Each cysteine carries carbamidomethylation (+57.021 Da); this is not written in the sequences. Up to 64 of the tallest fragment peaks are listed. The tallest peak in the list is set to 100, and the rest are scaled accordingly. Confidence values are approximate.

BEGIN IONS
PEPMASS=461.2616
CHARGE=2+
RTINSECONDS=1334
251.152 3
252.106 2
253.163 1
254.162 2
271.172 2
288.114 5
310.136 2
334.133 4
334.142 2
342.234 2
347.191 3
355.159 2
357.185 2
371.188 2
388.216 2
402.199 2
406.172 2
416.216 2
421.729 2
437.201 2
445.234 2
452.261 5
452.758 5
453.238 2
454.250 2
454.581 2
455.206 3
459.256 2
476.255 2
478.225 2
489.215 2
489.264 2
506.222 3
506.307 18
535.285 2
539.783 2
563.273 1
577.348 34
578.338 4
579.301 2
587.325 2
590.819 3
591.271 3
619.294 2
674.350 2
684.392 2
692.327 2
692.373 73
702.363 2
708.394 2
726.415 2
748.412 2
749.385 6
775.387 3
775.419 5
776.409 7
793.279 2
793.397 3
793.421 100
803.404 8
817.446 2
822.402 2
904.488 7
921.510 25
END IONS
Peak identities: 271.172 [y2-NH3], 334.142 [int(DAF)], 388.216 [y7-H2O^2], 416.216 [b4], 452.261 [parent-H2O^2], 506.307 [y4], 535.285 [a5], 563.273 [b5], 577.348 [y5], 674.350 [y6-H2O], 692.373 [y6], 775.419 [y7-H2O], 793.421 [y7], 921.510 [parent]
Ranked matches:
* KTDAFALR | high, 99%
Elemental formula: C41H68N12O12 | Monoisotopic mass: 920.5080 Da | From protein: Glycine dehydrogenase (decarboxylating) (gcvP, A5FMT0) | Protein's organism: Flavobacterium johnsoniae | Residues the ladder does not order: A6-R8

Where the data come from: The sample analysed here came from Flavobacterium johnsoniae. Sample conditions: medium: CYE medium. Protease for the digest: trypsin. Data were collected on timsTOF Pro.